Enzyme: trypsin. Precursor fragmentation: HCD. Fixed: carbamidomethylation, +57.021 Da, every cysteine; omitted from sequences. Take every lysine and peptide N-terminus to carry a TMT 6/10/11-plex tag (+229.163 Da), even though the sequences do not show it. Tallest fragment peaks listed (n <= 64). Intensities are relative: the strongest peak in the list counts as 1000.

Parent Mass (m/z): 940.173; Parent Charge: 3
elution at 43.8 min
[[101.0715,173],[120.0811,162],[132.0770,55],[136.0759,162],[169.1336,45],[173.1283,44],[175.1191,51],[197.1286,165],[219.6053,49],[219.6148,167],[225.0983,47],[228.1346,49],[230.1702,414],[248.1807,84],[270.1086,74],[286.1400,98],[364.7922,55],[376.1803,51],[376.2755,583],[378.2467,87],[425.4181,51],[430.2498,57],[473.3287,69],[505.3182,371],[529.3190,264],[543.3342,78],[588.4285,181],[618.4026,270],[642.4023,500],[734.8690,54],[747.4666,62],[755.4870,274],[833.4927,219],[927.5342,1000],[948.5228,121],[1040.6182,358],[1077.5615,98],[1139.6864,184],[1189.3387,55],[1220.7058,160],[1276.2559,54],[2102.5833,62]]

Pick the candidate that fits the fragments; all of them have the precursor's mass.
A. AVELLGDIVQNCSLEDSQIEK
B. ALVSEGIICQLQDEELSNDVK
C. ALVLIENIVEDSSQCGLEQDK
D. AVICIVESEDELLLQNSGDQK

Option A, AVELLGDIVQNCSLEDSQIEK. In terms of matched b and y ions, the counts are 12 for A, 1 for B, 1 for C and 1 for D.

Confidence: 0.98
Explained peaks:
  927.5342 b7
  376.2755 y1
  642.4023 b4
  230.1702 intact tag
  505.3182 y2
  1040.6182 b8
  755.4870 b5
  618.4026 y3
  529.3190 b3
  833.4927 y5
  1139.6864 b9
  101.0715 imm. Q
  948.5228 y6
  1077.5615 y7
  286.1400 internal-LGD
  228.1346 internal-VQ